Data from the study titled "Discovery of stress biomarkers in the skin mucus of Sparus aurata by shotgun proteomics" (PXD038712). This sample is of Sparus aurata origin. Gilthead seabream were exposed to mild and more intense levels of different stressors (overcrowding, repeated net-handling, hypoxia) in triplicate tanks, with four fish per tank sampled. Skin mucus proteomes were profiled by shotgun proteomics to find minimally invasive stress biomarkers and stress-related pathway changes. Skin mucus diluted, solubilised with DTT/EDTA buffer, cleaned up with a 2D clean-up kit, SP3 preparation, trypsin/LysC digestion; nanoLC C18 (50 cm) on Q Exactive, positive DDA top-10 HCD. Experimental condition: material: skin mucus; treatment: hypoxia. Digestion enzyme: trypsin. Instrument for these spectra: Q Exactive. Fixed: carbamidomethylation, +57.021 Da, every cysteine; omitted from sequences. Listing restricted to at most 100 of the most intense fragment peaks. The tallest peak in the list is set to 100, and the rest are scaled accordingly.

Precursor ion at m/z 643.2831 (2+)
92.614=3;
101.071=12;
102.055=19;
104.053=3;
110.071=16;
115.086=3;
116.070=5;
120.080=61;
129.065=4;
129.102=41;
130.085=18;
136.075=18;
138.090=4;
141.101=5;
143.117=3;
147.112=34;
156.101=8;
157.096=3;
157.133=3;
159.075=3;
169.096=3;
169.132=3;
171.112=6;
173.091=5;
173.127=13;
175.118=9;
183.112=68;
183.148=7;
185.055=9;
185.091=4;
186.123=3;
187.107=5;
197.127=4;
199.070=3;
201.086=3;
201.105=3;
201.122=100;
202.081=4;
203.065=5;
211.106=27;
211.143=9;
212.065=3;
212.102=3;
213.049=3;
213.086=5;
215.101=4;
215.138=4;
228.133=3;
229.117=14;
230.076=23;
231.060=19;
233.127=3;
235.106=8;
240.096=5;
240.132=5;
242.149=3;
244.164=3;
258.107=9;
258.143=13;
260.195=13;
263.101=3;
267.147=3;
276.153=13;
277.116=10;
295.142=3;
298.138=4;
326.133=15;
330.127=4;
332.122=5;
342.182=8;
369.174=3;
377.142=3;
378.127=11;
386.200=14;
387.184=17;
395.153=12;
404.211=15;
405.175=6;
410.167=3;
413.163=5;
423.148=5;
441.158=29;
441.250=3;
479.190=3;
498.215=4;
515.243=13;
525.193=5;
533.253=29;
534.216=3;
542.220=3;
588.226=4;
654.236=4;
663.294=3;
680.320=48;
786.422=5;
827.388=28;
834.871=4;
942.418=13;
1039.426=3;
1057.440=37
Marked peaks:
101.071: Q immonium
102.055: a(1)
120.080: F immonium
129.102: y(1)-H2O
130.085: y(1)-NH3
147.112: y(1)
187.107: int(VD-CO)
201.122: a(2)
203.065: int(DD-CO)
211.106: b(2)-H2O
215.101: int(VD)
229.117: b(2)
231.060: int(DD)
235.106: int(DF-CO)
240.096: int(EQ-H2O)
258.107: int(EQ)
258.143: y(2)-H2O
263.101: int(DF)
267.147: int(FF-CO)
276.153: y(2)
277.116: int(FE)
295.142: int(FF)
326.133: b(3)-H2O
330.127: int(VDD)
378.127: int(DDF)
386.200: y(3)-H2O
387.184: y(3)-NH3
404.211: y(3)
405.175: int(FEQ)
410.167: int(DFF)
441.158: b(4)-H2O
515.243: y(4)-H2O
525.193: int(DDFF)
533.253: y(4)
534.216: int(FEQE)
588.226: b(5)-H2O
663.294: y(5)-NH3
680.320: y(5)
827.388: y(6)
942.418: y(7)
1039.426: y(8)-H2O
1057.440: y(8)
Call: EVDDFFEQEK (near certain, 99%)
Modifications: none | Formula: C57H80N12O22 | Monoisotopic mass: 1284.5510 Da | Bond coverage: 8 of 9 | From protein: Sorting nexin (SNX5, A0A671YP77) | Residues: 206-215 | Taxon: Sparus aurata | Order taken from the database: E1-V2